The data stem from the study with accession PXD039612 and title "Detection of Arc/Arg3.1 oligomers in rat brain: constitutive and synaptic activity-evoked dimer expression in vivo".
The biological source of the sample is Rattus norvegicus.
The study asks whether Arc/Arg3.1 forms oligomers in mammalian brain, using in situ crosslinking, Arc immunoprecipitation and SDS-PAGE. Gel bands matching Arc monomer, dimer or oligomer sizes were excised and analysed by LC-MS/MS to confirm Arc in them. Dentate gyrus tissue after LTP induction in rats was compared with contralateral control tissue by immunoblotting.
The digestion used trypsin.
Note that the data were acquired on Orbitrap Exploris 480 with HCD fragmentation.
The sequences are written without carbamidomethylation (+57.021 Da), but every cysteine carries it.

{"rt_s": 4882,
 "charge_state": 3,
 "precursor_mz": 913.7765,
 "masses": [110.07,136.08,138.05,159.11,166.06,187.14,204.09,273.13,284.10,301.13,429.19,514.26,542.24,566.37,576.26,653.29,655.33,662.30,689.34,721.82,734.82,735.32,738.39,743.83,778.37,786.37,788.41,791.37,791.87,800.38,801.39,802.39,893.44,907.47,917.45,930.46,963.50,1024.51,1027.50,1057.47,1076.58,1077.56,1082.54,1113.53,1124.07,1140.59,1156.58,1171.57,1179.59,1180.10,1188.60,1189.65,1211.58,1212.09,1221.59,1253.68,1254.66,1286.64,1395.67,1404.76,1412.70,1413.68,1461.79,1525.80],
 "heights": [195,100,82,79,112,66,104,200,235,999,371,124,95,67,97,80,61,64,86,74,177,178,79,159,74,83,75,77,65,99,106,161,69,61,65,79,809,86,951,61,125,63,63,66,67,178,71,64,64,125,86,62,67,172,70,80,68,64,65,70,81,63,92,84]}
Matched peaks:
542.24: y4
655.33: y5 +L
802.39: y6 +F
930.46: y7 +Q
1027.50: y8 +P
514.26: y8(2+)
1140.59: y9 +L
1253.68: y10 +L
1525.80: y13 +GNT
1082.54: y18(2+)
301.13: b2 +YH
429.19: b3 +Q
576.26: b4 +F
689.34: b5 +I
788.41: b6 +V
917.45: b7 +E
743.83: b12(2+)
800.38: b13(2+) +L
963.50: y8-CH4SO
1404.76: y12-CH4SO
1461.79: y13-CH4SO
1211.58: y20-NH3(2+)
734.82: b12-H2O(2+)
735.32: b12-NH3(2+)
791.37: b13-H2O(2+)
791.87: b13-NH3(2+)
273.13: a2
110.07: imm H
136.08: imm Y
1212.09: y20-NH3(2+) 13C
Top candidate: YHQFIVECHGNTLLPQFLGM(+15.99)YR, 99%
Theoretical neutral mass: 2738.3097 Da | Precursor mass error: -0.8 ppm | Matched intensity: 68% | Cleavages seen: 14 of 21 | Protein: Phosphatidylinositol 5-phosphate 4-kinase type-2 beta (Pip4k2b, O88377) | Organism: Rattus norvegicus | Residues whose order the peaks leave open: Y1-H2, C8-H9, G10-T12, G19-R22